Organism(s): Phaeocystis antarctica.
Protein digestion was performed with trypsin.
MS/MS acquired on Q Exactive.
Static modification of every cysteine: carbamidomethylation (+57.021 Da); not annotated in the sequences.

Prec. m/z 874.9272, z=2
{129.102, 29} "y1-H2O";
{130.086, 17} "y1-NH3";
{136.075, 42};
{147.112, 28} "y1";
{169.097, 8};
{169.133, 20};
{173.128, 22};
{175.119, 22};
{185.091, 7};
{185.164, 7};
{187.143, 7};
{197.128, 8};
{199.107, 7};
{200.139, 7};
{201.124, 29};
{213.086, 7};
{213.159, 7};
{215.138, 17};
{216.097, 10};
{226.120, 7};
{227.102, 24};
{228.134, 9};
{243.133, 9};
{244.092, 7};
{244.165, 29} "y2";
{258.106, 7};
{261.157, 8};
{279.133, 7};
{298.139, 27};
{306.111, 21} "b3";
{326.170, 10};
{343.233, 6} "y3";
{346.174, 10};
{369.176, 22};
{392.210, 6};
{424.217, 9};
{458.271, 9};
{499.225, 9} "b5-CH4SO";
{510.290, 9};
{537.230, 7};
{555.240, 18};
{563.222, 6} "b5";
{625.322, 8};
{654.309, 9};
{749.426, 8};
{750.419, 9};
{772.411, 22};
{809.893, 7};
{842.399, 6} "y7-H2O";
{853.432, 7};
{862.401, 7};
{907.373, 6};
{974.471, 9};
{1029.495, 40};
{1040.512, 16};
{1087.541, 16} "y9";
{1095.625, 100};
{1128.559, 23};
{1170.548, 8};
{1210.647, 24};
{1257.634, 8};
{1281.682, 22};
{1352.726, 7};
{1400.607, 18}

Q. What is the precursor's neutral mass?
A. It is 1747.840 Da, since (m/z − 1.00728) × 2 gives that value.

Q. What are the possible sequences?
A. TGM(ox)WAVLNEECVVPK (confidence 0.90)

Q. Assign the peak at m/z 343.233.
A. The ion observed at m/z 343.233 is y3. It represents the last 3 residues (VPK), charge 1+.